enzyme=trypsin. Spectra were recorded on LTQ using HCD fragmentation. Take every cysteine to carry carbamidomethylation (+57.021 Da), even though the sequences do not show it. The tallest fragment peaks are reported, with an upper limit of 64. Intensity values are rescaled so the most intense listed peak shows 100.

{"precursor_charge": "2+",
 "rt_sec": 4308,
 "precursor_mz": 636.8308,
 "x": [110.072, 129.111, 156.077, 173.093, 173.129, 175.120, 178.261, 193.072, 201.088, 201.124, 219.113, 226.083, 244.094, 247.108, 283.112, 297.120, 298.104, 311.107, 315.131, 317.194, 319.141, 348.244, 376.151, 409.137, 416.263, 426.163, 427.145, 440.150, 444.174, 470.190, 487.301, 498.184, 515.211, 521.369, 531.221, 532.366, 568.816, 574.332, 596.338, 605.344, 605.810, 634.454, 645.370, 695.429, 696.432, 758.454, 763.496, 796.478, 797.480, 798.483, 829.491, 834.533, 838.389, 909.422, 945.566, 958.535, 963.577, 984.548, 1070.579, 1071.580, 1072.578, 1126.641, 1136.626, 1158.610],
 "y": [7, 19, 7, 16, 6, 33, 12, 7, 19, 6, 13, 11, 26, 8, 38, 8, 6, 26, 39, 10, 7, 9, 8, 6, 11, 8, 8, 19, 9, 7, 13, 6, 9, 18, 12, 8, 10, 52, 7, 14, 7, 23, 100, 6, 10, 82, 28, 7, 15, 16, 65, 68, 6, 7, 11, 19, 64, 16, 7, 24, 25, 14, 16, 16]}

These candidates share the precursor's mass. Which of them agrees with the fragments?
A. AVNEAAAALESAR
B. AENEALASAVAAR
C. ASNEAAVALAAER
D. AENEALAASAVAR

B, sequence AENEALASAVAAR. The matched b and y ions number 1 for A, 14 for B, 1 for C and 12 for D.

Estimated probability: 99%
Peak identities: 173.093 a_2+, 175.120 y_1+, 201.088 b_2+, 226.083 EN-H2O internal, 244.094 EN internal, 297.120 b_3-H2O+, 298.104 b_3-NH3+, 315.131 b_3+, 317.194 y_3+, 416.263 y_4+, 426.163 b_4-H2O+, 427.145 b_4-NH3+, 444.174 b_4+, 487.301 y_5+, 498.184 b_5-NH3+, 515.211 b_5+, 574.332 y_6+, 645.370 y_7+, 758.454 y_8+, 829.491 y_9+, 958.535 y_10+, 1072.578 y_11+